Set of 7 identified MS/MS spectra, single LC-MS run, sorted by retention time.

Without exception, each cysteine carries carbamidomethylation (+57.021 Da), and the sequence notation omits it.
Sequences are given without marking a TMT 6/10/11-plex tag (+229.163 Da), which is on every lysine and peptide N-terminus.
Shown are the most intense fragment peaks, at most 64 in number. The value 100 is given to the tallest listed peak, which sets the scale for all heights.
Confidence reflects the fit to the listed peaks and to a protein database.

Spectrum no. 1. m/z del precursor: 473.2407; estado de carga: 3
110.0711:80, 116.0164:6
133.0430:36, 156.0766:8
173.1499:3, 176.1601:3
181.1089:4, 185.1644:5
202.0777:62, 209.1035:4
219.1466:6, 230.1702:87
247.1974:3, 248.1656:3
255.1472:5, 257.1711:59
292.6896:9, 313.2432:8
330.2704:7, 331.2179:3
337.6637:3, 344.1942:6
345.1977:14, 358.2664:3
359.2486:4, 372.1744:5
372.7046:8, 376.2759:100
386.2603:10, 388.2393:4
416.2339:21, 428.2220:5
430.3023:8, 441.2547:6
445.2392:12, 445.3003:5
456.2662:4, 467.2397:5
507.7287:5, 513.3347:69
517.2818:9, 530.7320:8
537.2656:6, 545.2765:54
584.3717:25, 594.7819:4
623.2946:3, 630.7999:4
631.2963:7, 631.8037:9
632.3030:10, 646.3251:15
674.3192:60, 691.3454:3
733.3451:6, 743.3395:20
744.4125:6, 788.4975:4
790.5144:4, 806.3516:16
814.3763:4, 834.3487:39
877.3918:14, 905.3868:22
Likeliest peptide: DAEECAHK [very strong]
Monoisotopic mass: 1416.7073 Da
Matched intensity: 73%
Explained peaks: 376.2759: y1+; 230.1702: cleaved tag; 110.0711: imm(H); 513.3347: y2+; 674.3192: b4+; 257.1711: y2++; 545.2765: b3+; 834.3487: b5+; 133.0430: imm(C(cam)); 584.3717: y3+; 905.3868: b6+; 416.2339: b2+; 806.3516: a5+; 646.3251: a4+; 877.3918: a6+; 345.1977: b1+; 517.2818: a3+; 292.6896: y3++; 372.7046: y4++; 537.2656: y7++; 467.2397: precursor-H2O+++; 428.2220: y5-H2O++; 388.2393: a2+; 209.1035: int(AH); 359.2486: y1-NH3+; 181.1089: int(AH-CO); 358.2664: y1-H2O+

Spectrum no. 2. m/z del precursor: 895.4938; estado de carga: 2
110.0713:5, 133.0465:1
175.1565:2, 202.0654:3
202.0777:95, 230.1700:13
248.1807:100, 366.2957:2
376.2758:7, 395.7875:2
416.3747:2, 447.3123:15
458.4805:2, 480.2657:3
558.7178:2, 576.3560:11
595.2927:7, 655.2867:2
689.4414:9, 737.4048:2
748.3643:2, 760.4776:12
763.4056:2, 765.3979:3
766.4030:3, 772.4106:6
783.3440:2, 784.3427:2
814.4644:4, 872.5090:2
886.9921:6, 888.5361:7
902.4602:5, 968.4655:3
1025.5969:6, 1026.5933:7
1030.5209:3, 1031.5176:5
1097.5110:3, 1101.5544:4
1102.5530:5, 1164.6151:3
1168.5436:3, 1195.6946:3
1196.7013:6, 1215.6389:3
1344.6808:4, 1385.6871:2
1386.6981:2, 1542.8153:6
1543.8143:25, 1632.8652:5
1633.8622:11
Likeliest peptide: YSDGLHQAIEAK [very strong]
Monoisotopic mass: 1788.9776 Da
Matched intensity: 30%
Explained peaks: 447.3123: y2+; 230.1700: cleaved tag; 760.4776: y5+; 576.3560: y3+; 689.4414: y4+; 1026.5933: y7+ isotope; 376.2758: y1+; 888.5361: y6+; 595.2927: b3+; 1025.5969: y7+; 886.9921: precursor-NH3++; 902.4602: b6+; 110.0713: imm(H); 1102.5530: b8+ isotope; 1101.5544: b8+; 1030.5209: b7+; 1195.6946: y9+; 480.2657: b2+; 765.3979: b5+; 737.4048: a5+

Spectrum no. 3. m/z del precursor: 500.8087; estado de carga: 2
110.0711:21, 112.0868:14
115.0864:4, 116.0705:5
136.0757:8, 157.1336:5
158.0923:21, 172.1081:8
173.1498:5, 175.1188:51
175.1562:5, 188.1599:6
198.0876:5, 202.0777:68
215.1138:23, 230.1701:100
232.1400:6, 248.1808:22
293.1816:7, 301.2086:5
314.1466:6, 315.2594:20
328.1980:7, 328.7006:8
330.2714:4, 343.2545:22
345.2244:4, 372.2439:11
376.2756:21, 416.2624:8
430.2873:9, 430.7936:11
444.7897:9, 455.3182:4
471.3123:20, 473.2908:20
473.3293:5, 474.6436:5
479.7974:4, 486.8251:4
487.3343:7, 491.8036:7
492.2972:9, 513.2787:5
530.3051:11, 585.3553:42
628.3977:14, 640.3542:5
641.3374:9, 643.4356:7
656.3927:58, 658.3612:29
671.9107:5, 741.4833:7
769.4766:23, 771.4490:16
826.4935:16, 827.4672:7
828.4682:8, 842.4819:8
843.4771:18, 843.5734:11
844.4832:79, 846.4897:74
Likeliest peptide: IQNALGR [very strong]
Monoisotopic mass: 999.6028 Da
Matched intensity: 50%
Explained peaks: 230.1701: cleaved tag; 656.3927: b4+; 175.1188: y1+; 585.3553: b3+; 658.3612: y6+; 769.4766: b5+; 215.1138: y2-NH3+; 343.2545: b1+; 158.0923: y1-NH3+; 471.3123: b2+; 315.2594: a1+; 826.4935: b6+; 628.3977: a4+; 112.0868: imm(R-NH3); 530.3051: y5+; 492.2972: precursor-NH3++; 641.3374: y6-NH3+; 416.2624: y4+; 741.4833: a5+; 491.8036: precursor-H2O++; 328.1980: y3-NH3+; 314.1466: int(QNA); 232.1400: y2+; 513.2787: y5-NH3+; 345.2244: y3+

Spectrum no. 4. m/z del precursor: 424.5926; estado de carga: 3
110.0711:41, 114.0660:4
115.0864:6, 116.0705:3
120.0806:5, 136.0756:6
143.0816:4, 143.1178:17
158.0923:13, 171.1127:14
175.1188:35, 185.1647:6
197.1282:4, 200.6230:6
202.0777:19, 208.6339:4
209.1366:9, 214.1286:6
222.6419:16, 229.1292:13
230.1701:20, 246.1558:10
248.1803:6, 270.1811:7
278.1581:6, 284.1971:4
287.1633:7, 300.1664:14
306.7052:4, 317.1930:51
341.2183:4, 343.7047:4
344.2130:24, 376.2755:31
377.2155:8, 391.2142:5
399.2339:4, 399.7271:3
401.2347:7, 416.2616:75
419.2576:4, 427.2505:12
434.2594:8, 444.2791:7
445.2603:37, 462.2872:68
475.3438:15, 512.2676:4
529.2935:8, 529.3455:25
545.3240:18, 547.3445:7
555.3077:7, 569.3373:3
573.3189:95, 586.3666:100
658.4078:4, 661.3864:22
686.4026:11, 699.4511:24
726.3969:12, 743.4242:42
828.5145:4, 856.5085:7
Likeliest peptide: NTQLGLVAAR [very strong]
Monoisotopic mass: 1270.7560 Da
Matched intensity: 68%
Explained peaks: 586.3666: y6+; 573.3189: b3+; 416.2616: y4+; 317.1930: y3+; 743.4242: b5+; 445.2603: b2+; 175.1188: y1+; 529.3455: y5+; 344.2130: b1+; 699.4511: y7+; 230.1701: cleaved tag; 545.3240: a3+; 143.1178: int(LG-CO); 300.1664: y3-NH3+; 171.1127: int(LG); 158.0923: y1-NH3+; 229.1292: y2-NH3+; 427.2505: b2-H2O+; 726.3969: b5-NH3+; 686.4026: b4+; 246.1558: y2+; 270.1811: int(GLV); 856.5085: b6+; 555.3077: b3-H2O+; 115.0864: int(AA-CO); 284.1971: int(LGL); 399.2339: y4-NH3+; 828.5145: a6+; 658.4078: a4+; 208.6339: y4++; 341.2183: int(GLVA); 143.0816: int(AA); 569.3373: y6-NH3+

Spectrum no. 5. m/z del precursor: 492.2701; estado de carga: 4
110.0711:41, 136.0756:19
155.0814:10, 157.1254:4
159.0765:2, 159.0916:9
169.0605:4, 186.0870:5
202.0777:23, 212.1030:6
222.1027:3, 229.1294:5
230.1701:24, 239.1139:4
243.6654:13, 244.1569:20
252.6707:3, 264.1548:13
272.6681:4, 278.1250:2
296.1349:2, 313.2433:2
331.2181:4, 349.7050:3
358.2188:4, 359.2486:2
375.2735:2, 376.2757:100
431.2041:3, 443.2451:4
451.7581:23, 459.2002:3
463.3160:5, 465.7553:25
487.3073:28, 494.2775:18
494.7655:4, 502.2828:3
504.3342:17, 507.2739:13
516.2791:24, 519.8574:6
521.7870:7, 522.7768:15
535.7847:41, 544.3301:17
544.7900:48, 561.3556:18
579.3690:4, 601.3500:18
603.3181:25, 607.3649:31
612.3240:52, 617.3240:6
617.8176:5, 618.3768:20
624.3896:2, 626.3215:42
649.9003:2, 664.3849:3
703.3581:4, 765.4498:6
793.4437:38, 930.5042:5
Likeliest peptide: TYIWHTGYPGGQK [very strong]
Monoisotopic mass: 1965.0514 Da
Matched intensity: 74%
Explained peaks: 376.2757: y1+; 544.7900: b7++; 626.3215: b8++; 535.7847: b7-H2O++; 110.0711: imm(H); 793.4437: b4+; 607.3649: b3+; 487.3073: y2-NH3+; 465.7553: b5++; 516.2791: b6++; 230.1701: cleaved tag; 244.1569: y2-NH3++; 618.3768: y4+; 136.0756: imm(Y); 561.3556: y3+; 601.3500: y4-NH3+; 494.2775: b2+; 504.3342: y2+; 544.3301: y3-NH3+; 507.2739: b6-H2O++; 155.0814: int(PG); 159.0916: imm(W); 765.4498: a4+; 212.1030: int(PGG); 930.5042: b5+; 186.0870: int(GQ); 358.2188: y5++; 272.6681: y3-NH3++; 331.2181: b1+; 703.3581: b10++; 579.3690: a3+; 239.1139: int(HT); 252.6707: y2++; 459.2002: int(HTGY); 349.7050: y5-NH3++; 278.1250: int(HTG-H2O); 159.0765: int(TG); 359.2486: y1-NH3+; 296.1349: int(HTG)

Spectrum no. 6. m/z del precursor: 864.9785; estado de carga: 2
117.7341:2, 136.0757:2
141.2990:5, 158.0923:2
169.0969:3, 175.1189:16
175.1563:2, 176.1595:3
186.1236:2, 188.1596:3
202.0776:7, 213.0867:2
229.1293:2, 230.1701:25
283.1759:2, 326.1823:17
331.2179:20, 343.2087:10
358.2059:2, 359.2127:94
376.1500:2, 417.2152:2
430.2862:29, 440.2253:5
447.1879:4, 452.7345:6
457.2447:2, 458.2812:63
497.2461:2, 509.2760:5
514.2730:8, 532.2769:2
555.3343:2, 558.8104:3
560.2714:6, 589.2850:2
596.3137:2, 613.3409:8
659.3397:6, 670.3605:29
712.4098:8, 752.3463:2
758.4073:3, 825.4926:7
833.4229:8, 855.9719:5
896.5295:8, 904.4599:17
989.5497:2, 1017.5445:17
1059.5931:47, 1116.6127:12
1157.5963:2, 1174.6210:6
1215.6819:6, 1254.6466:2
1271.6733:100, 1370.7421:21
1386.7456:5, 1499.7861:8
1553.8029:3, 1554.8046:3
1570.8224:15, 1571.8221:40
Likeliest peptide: EVPDYALVVGNPAR [very strong]
Monoisotopic mass: 1727.9409 Da
Matched intensity: 84%
Explained peaks: 1271.6733: y12+; 359.2127: b1+; 458.2812: b2+; 1059.5931: y10+; 670.3605: b4+; 430.2862: a2+; 230.1701: cleaved tag; 1370.7421: y13+; 331.2179: a1+; 904.4599: b6+; 1017.5445: b7+; 326.1823: y3-NH3+; 175.1189: y1+; 1116.6127: b8+; 343.2087: y3+; 613.3409: y6+; 896.5295: y9+; 514.2730: y5+; 833.4229: b5+; 712.4098: y7+; 825.4926: y8+; 1174.6210: y11+; 659.3397: int(PDYALV); 1215.6819: b9+; 560.2714: int(PDYAL); 440.2253: y4-NH3+; 855.9719: precursor-H2O++; 1386.7456: b11+; 447.1879: int(PDYA); 169.0969: int(PA); 376.1500: int(PDY); 158.0923: y1-NH3+; 213.0867: int(PD); 1254.6466: y12-NH3+; 1157.5963: y11-NH3+; 989.5497: a7+; 136.0757: imm(Y); 497.2461: y5-NH3+; 596.3137: y6-NH3+; 229.1293: y2-NH3+; 555.3343: b3+

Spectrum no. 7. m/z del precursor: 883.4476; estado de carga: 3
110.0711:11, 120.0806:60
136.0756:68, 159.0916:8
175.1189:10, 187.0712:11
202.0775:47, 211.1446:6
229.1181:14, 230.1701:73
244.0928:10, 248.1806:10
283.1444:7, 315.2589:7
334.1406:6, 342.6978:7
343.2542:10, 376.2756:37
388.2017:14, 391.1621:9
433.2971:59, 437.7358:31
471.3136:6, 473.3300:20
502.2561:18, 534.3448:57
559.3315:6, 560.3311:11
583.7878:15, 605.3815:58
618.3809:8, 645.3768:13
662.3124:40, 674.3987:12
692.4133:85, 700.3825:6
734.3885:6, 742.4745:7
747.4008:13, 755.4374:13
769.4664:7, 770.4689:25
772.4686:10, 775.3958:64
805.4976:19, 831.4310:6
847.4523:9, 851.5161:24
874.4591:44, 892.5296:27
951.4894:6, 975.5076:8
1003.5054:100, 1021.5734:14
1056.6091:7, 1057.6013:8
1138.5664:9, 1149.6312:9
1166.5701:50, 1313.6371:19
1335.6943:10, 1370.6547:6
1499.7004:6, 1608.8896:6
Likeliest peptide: GGTGCIVEYFGEGAESLSATGK [very strong]
Monoisotopic mass: 2647.3205 Da
Matched intensity: 70%
Explained peaks: 1003.5054: b8+; 692.4133: y5+; 230.1701: cleaved tag; 136.0756: imm(Y); 775.3958: b6+; 120.0806: imm(F); 433.2971: y2+; 605.3815: y4+; 534.3448: y3+; 1166.5701: b9+; 874.4591: b7+; 662.3124: b5+; 376.2756: y1+; 892.5296: y7+; 1313.6371: b10+; 805.4976: y6+; 1021.5734: y8+; 229.1181: int(VE); 747.4008: a6+; 674.3987: y5-H2O+; 187.0712: int(GE); 1335.6943: y12+; 244.0928: int(GEG); 391.1621: int(FGEG); 1149.6312: y10+; 975.5076: a8+; 1370.6547: b11+; 1499.7004: b12+; 334.1406: int(FGE)

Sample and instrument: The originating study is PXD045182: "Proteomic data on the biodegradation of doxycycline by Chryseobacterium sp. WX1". Species of origin: Chryseobacterium sp. P567. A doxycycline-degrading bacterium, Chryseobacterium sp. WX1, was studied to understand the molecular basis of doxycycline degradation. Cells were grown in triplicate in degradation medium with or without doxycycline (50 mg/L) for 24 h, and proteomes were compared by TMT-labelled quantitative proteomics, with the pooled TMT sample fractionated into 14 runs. Experimental condition: strain: WX1; material: cells; time: 24 h; medium: doxycycline degradation medium. Digestion of the proteins employed trypsin. Instrument used: Orbitrap Exploris 480. Fragmentation used: HCD.